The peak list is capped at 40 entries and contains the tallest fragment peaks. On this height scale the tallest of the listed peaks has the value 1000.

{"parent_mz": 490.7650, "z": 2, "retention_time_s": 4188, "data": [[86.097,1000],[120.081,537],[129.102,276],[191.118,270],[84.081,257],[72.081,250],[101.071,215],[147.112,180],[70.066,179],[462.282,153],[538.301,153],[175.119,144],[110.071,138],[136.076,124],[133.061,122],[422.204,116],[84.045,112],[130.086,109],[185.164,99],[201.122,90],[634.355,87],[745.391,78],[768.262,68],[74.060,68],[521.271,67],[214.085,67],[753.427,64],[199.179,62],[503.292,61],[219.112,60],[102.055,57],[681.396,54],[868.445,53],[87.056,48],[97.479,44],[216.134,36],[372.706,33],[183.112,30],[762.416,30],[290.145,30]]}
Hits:
1. AFQLVM(ox)QK, 99%
Modified residues: oxidation on M6
Calculated mass: 979.5161 Da
Matched intensity: 65%
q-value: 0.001
Protein: mRNA 3'-end-processing protein RNA14 (RNA14, P25298)
Position in protein: 142-149
Protein's organism: Saccharomyces cerevisiae
Neutral mass: 979.515 Da
Residues the ladder does not order: A1-F2, M6-Q7
Peak annotations: [(72.081, "immonium V"), (84.045, "immonium Q-NH3"), (84.081, "immonium K-NH3"), (86.097, "immonium L/I"), (101.071, "immonium Q"), (120.081, "immonium F"), (129.102, "y1-H2O"), (130.086, "y1-NH3"), (147.112, "y1"), (191.118, "a2"), (219.112, "b2"), (422.204, "y3"), (521.271, "y4"), (634.355, "y5"), (745.391, "y6-NH3"), (762.416, "y6")]

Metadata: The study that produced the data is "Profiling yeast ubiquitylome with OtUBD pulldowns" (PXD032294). Sample organism: Saccharomyces cerevisiae. The sample: material: whole cell lysate, affinity pulldown eluate; medium: YPD; time: mid-exponential phase. Proteins were proteolysed with trypsin. Measurements were performed with Q Exactive as the instrument.